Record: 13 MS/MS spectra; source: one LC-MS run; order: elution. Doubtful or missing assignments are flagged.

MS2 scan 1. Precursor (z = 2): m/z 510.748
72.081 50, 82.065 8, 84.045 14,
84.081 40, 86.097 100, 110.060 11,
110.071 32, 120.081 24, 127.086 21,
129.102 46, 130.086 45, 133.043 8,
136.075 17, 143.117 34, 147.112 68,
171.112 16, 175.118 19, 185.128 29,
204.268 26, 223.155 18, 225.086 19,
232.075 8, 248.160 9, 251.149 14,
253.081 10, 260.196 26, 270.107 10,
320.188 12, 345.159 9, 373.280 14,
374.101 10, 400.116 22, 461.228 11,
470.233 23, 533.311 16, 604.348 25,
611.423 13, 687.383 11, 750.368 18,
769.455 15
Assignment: [+26.0157]-QDM[+15.9949]AC[+57.0215]LLK, 75% / none of these, 25%
Interpreted peaks:
- y_1, 147.112
- y_2, 260.196
- y_3, 373.280
- y_4, 533.311
- y_5, 604.348
- b_2, 270.107
- y_1-H2O, 129.102
- y_1-NH3, 130.086
- y_6-CH4SO, 687.383
- b_2-NH3, 253.081
- b_3-NH3, 400.116
- a_1, 127.086
- internal-AC[+57.0215]L, 345.159
- immonium Q-NH3, 84.045
- immonium K-NH3, 84.081
- immonium L/I, 86.097
- immonium C(cam), 133.043

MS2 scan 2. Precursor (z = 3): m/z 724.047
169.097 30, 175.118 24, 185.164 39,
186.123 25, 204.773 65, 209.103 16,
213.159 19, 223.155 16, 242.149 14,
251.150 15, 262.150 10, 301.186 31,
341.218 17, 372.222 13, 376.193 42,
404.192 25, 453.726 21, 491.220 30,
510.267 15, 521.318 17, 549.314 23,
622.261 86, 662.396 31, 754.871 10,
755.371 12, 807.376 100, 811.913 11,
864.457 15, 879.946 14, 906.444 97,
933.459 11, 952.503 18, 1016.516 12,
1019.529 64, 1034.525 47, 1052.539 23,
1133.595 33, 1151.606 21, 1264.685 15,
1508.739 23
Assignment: VLQAHISDTSVIVK[+57.0215]MDNSR, 90%
From protein: Keratin, type II cuticular Hb5 (Krt85, Q9Z2T6)
Interpreted peaks:
- y_1, 175.118
- y_2, 262.150
- y_3, 376.193
- y_4, 491.220
- y_5, 622.261
- y_6, 807.376
- y_6^2, 404.192
- y_7, 906.444
- y_7^2, 453.726
- y_8, 1019.529
- y_8^2, 510.267
- y_13, 1508.739
- y_13^2, 754.871
- y_15^2, 879.946
- b_2, 213.159
- b_3, 341.218
- b_5, 549.314
- b_6, 662.396
- b_8, 864.457
- b_10, 1052.539
- b_11, 1151.606
- b_12, 1264.685
- b_10-H2O, 1034.525
- b_11-H2O, 1133.595
- a_2, 185.164
- a_5, 521.318
- internal-AH, 209.103
- internal-HI-CO, 223.155
- internal-LQ, 242.149
- internal-HI, 251.150
- y_13^2 iso1, 755.371

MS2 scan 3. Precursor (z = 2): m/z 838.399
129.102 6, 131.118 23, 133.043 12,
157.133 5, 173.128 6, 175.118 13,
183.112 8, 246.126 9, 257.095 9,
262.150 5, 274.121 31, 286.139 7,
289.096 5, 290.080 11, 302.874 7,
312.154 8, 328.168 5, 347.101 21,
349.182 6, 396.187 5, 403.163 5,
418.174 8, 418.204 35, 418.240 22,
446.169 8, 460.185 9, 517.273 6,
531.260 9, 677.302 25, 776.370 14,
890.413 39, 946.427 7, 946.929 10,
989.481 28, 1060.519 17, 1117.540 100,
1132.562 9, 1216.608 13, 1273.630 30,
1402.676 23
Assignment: LC[+57.0215]EGVGAVNVC[+57.0215]VS[-18.0106]SSR, 85% / LC[+57.0215]EGVGAVNVC[+57.0215]VSS[-18.0106]SR, 5%
Too few site-determining ions to place the modification firmly.
Interpreted peaks for the leading candidate:
- y_1, 175.118
- y_2, 262.150
- y_3, 349.182
- y_4, 418.204
- y_5, 517.273
- y_6, 677.302
- y_7, 776.370
- y_8, 890.413
- y_9, 989.481
- y_10, 1060.519
- y_11, 1117.540
- y_12, 1216.608
- y_13, 1273.630
- y_14, 1402.676
- b_2, 274.121
- b_3, 403.163
- b_4, 460.185
- a_2, 246.126
- internal-EGV, 286.139
- internal-C[+57.0215]E, 290.080
- internal-C[+57.0215]EG, 347.101
- internal-C[+57.0215]EGV, 446.169
- immonium C(cam), 133.043

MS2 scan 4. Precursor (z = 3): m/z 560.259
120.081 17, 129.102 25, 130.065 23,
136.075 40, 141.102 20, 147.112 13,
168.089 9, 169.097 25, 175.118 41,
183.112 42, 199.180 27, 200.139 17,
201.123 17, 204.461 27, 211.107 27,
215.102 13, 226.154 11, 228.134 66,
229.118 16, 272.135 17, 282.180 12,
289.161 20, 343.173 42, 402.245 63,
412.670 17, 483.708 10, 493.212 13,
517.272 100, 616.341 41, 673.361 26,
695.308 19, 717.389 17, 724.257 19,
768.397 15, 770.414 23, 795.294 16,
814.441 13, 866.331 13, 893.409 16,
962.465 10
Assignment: LNVEVDAAPTVDLNR and an iron(III) ion in place of three protons (+52.911 Da), position not fixed by the fragments, 90%
Interpreted peaks:
- y_1, 175.118
- y_2, 289.161
- y_3, 402.245
- y_4, 517.272
- y_5, 616.341
- y_6, 717.389
- y_7, 814.441
- b_2, 228.134
- y_2-NH3, 272.135
- b_2-NH3, 211.107
- a_2, 200.139
- internal-AP-CO, 141.102
- internal-AP, 169.097
- internal-TV-H2O, 183.112
- internal-TV, 201.123
- internal-VD, 215.102
- internal-DL, 229.118

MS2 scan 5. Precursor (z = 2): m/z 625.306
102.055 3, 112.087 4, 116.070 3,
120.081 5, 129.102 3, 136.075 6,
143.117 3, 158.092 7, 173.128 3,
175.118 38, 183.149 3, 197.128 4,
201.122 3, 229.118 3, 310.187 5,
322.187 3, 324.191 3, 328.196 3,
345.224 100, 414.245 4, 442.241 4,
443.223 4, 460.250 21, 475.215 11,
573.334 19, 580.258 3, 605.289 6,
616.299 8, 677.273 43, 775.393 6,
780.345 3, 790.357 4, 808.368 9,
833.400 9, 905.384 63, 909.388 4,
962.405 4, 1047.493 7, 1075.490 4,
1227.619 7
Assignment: unknown

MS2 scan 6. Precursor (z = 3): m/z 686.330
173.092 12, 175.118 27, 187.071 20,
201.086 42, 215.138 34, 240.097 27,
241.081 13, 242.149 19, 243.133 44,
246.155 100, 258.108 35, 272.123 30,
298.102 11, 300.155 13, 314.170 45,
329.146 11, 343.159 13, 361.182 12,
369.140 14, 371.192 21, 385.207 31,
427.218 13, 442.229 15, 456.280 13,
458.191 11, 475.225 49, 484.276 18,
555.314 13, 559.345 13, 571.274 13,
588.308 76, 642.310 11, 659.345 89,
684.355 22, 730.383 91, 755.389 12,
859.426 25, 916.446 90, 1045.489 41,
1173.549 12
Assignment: LEAAVAEAEQQ[+0.9840]GEAALNDAR, 95%
Interpreted peaks:
- y_1, 175.118
- y_2, 246.155
- y_3, 361.182
- y_4, 475.225
- y_5, 588.308
- y_6, 659.345
- y_7, 730.383
- y_8, 859.426
- y_9, 916.446
- y_10, 1045.489
- y_11, 1173.549
- b_2, 243.133
- b_3, 314.170
- b_4, 385.207
- b_5, 484.276
- b_6, 555.314
- b_7, 684.355
- b_8, 755.389
- a_2, 215.138
- a_5, 456.280
- internal-EA-CO, 173.092
- internal-Q[+0.9840]G, 187.071
- internal-EA, 201.086
- internal-EQ-H2O, 240.097
- internal-AAV, 242.149
- internal-EQ, 258.108
- internal-EAA, 272.123
- internal-VAE, 300.155
- internal-AEQ, 329.146
- internal-LND, 343.159
- internal-EAAV, 371.192

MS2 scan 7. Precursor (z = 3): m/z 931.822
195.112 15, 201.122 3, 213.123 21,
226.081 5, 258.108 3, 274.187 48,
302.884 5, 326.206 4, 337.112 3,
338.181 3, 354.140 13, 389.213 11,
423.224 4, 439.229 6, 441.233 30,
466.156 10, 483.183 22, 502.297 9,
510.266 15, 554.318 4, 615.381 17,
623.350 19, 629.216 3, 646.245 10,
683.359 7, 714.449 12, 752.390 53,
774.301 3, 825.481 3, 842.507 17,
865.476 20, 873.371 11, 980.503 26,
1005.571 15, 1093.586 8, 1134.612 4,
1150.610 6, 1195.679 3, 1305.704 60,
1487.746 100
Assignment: QNQEYQVLLDVKARLENEIATYR, 60% / none of these, 40%
Interpreted peaks:
- y_2, 338.181
- y_3, 439.229
- y_4, 510.266
- y_5, 623.350
- y_6, 752.390
- b_2-NH3, 226.081
- b_3-NH3, 354.140
- b_4-NH3, 483.183
- b_5-NH3, 646.245
- b_6-NH3, 774.301
- b_7-NH3, 873.371

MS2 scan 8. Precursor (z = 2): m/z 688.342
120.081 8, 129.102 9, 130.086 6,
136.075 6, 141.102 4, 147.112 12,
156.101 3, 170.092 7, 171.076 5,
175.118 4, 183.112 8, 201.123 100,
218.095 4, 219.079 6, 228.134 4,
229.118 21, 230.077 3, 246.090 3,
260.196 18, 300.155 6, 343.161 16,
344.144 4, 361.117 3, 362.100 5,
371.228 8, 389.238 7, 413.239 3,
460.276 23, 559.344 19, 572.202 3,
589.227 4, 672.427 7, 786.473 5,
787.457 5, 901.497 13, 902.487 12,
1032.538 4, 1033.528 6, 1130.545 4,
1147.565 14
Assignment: VEMN[+0.9840]ENVLGELK, 70% / VEMNEN[+0.9840]VLGELK, 20% / VEMNN[+0.9840]EVLGELK, 5%
From protein: Ectopic P granules protein 5 homolog (Epg5, Q80TA9)
Interpreted peaks for the leading candidate:
- y_1, 147.112
- y_2, 260.196
- y_3, 389.238
- y_5, 559.344
- y_8, 901.497
- y_10, 1147.565
- b_2, 229.118
- y_1-H2O, 129.102
- y_1-NH3, 130.086
- y_3-H2O, 371.228
- y_10-NH3, 1130.545
- a_2, 201.123
- internal-LGE, 300.155
- internal-ENV, 343.161
- internal-LGEL, 413.239

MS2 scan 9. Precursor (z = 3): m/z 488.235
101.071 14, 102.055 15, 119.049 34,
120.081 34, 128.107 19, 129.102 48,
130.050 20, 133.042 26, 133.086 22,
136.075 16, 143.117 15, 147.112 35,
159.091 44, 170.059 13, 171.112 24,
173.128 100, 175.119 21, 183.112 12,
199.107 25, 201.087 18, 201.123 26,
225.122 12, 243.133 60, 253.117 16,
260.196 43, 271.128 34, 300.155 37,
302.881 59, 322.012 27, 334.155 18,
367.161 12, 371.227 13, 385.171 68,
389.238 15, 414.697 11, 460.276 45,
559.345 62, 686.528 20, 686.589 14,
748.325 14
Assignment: [+42.0106]-DLNMDC[+57.0215]IVAEIK, 85% / none of these, 15%
Interpreted peaks:
- y_1, 147.112
- y_2, 260.196
- y_3, 389.238
- y_4, 460.276
- y_5, 559.345
- b_2, 271.128
- b_3, 385.171
- y_1-H2O, 129.102
- y_3-H2O, 371.227
- b_2-H2O, 253.117
- b_3-H2O, 367.161
- a_1, 130.050
- a_2, 243.133
- internal-VAE, 300.155
- immonium E, 102.055
- immonium C(cam), 133.042

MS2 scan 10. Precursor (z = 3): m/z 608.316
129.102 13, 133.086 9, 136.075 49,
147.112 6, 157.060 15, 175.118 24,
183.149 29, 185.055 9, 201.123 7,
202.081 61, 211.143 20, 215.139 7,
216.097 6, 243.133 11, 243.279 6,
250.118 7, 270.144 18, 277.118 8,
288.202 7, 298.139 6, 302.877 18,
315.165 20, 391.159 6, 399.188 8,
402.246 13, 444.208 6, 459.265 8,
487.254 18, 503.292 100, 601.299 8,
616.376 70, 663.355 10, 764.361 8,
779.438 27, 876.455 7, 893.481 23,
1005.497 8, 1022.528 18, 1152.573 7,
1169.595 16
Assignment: unidentified

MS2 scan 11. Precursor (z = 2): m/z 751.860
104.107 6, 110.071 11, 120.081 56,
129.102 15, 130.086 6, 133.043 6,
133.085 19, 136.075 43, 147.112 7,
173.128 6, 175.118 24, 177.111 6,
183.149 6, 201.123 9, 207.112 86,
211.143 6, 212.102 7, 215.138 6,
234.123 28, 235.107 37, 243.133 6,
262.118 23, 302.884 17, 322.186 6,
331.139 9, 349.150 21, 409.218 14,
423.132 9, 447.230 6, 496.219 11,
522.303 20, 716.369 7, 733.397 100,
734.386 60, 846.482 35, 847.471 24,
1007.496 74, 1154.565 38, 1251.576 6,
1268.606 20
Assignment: SFNFC[+57.0215]LPN[+0.9840]LSFR, 95%
Interpreted peaks:
- y_1, 175.118
- y_2, 322.186
- y_3, 409.218
- y_4, 522.303
- y_6, 734.386
- y_7, 847.471
- y_8, 1007.496
- y_9, 1154.565
- y_10, 1268.606
- b_2, 235.107
- b_3, 349.150
- b_4, 496.219
- y_6-H2O, 716.369
- y_10-NH3, 1251.576
- b_3-H2O, 331.139
- a_2, 207.112
- internal-LS-CO, 173.128
- internal-LP-CO, 183.149
- internal-LS, 201.123
- internal-LP, 211.143
- internal-FN-CO, 234.123
- internal-FN, 262.118
- immonium F, 120.081
- immonium C(cam), 133.043

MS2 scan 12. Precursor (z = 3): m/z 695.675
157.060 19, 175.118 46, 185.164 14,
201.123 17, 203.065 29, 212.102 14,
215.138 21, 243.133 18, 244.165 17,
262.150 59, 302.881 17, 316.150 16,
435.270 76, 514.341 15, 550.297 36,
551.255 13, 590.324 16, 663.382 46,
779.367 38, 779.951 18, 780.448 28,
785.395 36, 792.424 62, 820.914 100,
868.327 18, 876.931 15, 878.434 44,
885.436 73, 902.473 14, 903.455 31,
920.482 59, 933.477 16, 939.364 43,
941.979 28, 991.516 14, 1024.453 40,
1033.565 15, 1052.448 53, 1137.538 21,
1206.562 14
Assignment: SDLEANSEALIQEIDFLR + a sodium ion in place of a proton (+21.982 Da) (site open), 90%
Interpreted peaks:
- y_1, 175.118
- y_3, 435.270
- y_4, 550.297
- y_5, 663.382
- y_6, 792.424
- y_7, 920.482
- y_8, 1033.565
- y_13^2, 785.395
- y_14^2, 820.914
- y_15^2, 885.436
- y_16^2, 941.979
- b_2, 203.065
- b_3, 316.150
- b_8, 868.327
- b_9, 939.364
- b_10, 1052.448
- y_7-H2O, 902.473
- y_7-NH3, 903.455
- y_15-NH3^2, 876.931
- a_10, 1024.453
- internal-LE-CO, 215.138
- internal-LE, 243.133

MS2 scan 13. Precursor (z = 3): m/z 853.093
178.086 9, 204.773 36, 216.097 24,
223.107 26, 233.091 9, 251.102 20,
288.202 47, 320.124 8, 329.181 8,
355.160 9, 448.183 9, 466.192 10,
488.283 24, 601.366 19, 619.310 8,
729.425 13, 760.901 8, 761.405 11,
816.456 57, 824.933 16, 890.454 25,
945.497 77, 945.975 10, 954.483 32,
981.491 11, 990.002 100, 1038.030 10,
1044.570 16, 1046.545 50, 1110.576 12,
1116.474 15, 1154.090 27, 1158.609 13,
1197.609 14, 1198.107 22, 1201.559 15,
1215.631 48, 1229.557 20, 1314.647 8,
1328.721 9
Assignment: not identified

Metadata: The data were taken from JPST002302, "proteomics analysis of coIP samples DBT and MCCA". The biological material was derived from Mus musculus. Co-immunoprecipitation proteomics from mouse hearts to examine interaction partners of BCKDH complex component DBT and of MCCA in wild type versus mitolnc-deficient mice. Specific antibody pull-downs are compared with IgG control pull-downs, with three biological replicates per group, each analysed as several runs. Sample details: treatment: anti-MCCA antibody pull-down. Peptides were produced with trypsin as the protease. The instrument was Q Exactive, and the fragmentation method was HCD.